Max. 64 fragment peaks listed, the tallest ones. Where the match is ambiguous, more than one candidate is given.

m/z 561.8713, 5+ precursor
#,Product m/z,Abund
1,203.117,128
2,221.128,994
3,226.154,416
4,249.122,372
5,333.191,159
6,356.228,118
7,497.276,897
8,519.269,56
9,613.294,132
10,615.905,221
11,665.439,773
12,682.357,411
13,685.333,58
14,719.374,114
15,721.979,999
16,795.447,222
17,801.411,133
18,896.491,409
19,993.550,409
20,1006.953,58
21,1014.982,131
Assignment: TATFMPKPLYGDNGSGMHVHMSIWK - 45%; else TATFMPKPLYGDNGSGMHVHMSLWK - 45%
Leucine and isoleucine cannot be told apart here.
Interpreted peaks, taking the likeliest candidate: y2 at 333.191, y8^2 at 519.269, y10^2 at 613.294, y12^2 at 685.333, y6 at 801.411, y18^2 at 1014.982
Further peaks fit a co-eluting peptide: MPTLAAMVYK, charge 2, m/z 562.80; its peaks: y6 at 682.357, y7 at 795.447, y8 at 896.491, y9 at 993.550

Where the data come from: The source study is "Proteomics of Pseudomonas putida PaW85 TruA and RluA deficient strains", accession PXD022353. Sample: Pseudomonas putida KT2440. Conditions of this sample: strain: PaW85 (KT2440 isogenic); material: whole cells; genotype: wild type; medium: M9 glucose + casamino acids; time: mid-log phase. Peptides were generated by digestion with trypsin. The instrument in this experiment was LTQ Orbitrap XL.